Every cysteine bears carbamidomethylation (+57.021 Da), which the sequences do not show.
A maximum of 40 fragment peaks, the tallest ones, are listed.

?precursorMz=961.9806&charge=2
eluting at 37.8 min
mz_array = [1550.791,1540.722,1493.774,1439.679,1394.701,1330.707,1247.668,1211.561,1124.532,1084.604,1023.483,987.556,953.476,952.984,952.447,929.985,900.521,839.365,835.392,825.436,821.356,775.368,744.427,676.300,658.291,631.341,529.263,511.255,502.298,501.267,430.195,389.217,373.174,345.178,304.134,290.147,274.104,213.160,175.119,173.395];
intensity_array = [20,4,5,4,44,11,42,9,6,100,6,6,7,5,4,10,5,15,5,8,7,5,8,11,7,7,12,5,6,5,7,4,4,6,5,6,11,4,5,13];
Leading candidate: TGDVGVM[Oxidation]YPSGVIELVDR
Assignment confidence: 99%
Mods: oxidation on M7 | Monoisotopic mass: 1921.9455 Da | Backbone bonds with an ion: 14 of 17 | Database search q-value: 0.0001 | Order not fixed by the main ion series: T1-D3, G11-V12
Peak identities:
mz,ion
175.119,y1
213.160,int. VI
274.104,b3
290.147,y2
304.134,int. GVM[Oxidation]
345.178,a4
373.174,b4
389.217,y3
430.195,b5
501.267,a6
502.298,y4
511.255,b6-H2O
529.263,b6
631.341,y5
658.291,b7-H2O
676.300,b7
744.427,y6
775.368,b8-CH4SO
821.356,b8-H2O
825.436,y15 2+
839.365,b8
900.521,y8
929.985,p-CH4SO 2+
952.984,p-H2O 2+
953.476,p-NH3 2+
987.556,y9
1084.604,y10
1247.668,y11
1330.707,y12-CH4SO
1394.701,y12
1493.774,y13
1550.791,y14

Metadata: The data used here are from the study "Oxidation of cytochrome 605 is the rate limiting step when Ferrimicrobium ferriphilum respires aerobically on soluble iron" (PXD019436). Source organism: Ferrimicrobium acidiphilum DSM 19497. Sample details: run type: fraction series; strain: DSM 19497; material: cells; fraction: basic reverse phase fraction 09. Protein cleavage by trypsin. How were the spectra acquired? On Orbitrap Fusion, using HCD.